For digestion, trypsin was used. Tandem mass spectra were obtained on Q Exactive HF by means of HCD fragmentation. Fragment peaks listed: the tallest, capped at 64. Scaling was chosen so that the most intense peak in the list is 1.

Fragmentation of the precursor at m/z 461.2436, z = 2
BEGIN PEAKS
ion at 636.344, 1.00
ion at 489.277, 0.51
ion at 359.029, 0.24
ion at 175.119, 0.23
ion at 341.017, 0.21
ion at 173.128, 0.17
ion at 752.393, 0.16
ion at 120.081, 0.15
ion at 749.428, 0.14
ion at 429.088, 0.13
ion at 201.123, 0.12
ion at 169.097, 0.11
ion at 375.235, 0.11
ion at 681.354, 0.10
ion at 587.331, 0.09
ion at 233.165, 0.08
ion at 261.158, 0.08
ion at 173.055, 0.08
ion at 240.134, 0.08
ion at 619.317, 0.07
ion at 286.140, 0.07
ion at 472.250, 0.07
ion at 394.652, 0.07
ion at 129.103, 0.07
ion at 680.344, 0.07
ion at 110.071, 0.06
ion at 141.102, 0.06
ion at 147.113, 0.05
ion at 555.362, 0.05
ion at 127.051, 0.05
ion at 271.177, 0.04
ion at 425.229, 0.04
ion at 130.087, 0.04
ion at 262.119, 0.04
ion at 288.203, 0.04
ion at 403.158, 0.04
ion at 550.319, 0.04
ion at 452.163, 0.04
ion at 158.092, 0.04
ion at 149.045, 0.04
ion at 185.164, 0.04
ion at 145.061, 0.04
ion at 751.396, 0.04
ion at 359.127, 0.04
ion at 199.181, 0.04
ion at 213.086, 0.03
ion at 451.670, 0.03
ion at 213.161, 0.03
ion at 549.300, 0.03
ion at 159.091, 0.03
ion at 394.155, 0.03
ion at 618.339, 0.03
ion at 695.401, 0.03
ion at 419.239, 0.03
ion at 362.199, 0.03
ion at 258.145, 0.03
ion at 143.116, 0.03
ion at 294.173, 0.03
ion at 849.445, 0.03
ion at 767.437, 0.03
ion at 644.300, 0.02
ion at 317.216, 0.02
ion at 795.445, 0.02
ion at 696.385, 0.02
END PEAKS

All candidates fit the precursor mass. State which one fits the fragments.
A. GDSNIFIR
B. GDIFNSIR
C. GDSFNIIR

Choice B (GDIFNSIR).

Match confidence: 0.99
Fragment ions: 120.08 is imm(F), 145.06 is a2, 158.09 is y1-NH3, 173.06 is b2, 173.13 is int SI-CO, 175.12 is y1, 201.12 is int SI, 233.17 is int IF-CO, 258.15 is a3, 261.16 is int IF, 262.12 is int FN, 271.18 is y2-NH3, 286.14 is b3, 288.20 is y2, 375.24 is y3, 472.25 is y4-NH3, 489.28 is y4, 618.34 is y5-H2O, 619.32 is y5-NH3, 636.34 is y5, 749.43 is y6